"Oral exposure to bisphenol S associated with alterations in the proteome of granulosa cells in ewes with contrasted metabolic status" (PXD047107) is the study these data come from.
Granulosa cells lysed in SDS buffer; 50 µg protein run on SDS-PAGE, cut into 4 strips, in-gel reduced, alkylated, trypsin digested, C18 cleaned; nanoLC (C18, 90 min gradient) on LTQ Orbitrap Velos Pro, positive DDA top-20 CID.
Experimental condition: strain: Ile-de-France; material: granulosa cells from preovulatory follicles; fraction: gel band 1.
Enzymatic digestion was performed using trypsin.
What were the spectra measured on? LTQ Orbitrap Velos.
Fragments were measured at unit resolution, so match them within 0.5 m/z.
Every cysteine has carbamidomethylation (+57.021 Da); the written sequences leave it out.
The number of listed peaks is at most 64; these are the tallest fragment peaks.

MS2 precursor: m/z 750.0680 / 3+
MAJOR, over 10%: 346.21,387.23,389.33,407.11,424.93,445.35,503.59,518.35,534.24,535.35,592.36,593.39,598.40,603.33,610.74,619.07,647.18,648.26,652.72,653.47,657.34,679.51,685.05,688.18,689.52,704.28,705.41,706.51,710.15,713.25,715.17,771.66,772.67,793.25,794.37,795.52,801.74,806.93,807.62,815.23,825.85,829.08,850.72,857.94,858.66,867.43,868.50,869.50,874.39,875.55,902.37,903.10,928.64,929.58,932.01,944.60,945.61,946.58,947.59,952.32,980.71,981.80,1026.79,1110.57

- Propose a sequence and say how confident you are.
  {"(-17.03)-QFQFIQVAGQLGDKIFVGNR": "99%"}

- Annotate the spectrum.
  346.21 → y3
445.35 → y4
592.36 → y5
705.41 → y6
652.72 → y12 2+
688.18 → y13 2+
801.74 → y15 2+
857.94 → y16 2+
932.01 → y17 2+
713.25 → y19 3+
387.23 → b3
534.24 → b4
874.39 → b7
945.61 → b8
829.08 → b15 2+
902.37 → b16 2+
952.32 → b17 2+
980.71 → b18 2+
535.35 → b4 isotope
593.39 → y5 isotope
706.51 → y6 isotope